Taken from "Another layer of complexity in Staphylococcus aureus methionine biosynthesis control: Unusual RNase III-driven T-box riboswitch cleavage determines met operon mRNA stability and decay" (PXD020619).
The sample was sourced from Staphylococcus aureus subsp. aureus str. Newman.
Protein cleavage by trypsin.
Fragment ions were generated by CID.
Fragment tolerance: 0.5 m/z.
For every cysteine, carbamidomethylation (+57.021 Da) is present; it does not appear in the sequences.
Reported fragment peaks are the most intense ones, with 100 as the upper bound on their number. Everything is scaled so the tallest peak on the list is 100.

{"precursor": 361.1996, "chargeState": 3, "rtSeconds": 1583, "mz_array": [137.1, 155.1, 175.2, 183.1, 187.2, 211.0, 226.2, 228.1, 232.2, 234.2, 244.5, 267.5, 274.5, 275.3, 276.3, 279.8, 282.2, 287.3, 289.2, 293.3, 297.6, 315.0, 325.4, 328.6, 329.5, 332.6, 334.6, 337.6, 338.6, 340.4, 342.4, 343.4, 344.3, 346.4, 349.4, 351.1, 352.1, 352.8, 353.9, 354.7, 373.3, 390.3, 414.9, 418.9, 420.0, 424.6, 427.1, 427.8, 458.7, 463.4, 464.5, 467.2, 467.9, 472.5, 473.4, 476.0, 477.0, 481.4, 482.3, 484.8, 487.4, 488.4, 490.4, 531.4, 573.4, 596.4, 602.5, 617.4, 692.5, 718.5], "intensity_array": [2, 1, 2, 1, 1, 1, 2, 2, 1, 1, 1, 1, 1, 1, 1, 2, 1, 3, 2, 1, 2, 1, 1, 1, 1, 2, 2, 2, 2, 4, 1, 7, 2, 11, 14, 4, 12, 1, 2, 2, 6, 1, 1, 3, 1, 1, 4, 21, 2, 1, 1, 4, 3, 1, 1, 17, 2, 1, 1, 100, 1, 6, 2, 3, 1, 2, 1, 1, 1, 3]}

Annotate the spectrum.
[(226.2, "y2"), (373.3, "y3"), (488.4, "y4"), (718.5, "y6"), (427.8, "y7(2+)"), (484.8, "y8(2+)"), (228.1, "b2"), (476.0, "y8-H2O(2+)"), (346.4, "b6-H2O(2+) or b3-H2O")]

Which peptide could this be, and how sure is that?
{"LNK[Label:13C(6)15N(2)]TEDFAK[Label:13C(6)15N(2)]": 0.99}

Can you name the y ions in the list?
y2, y3, y4, y6, y7 and y8.

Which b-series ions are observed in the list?
b2.

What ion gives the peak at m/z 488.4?
The peak at m/z 488.4 belongs to y4, i.e. the last 4 residues (DFAK), charge 1+.

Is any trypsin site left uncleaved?
There are none.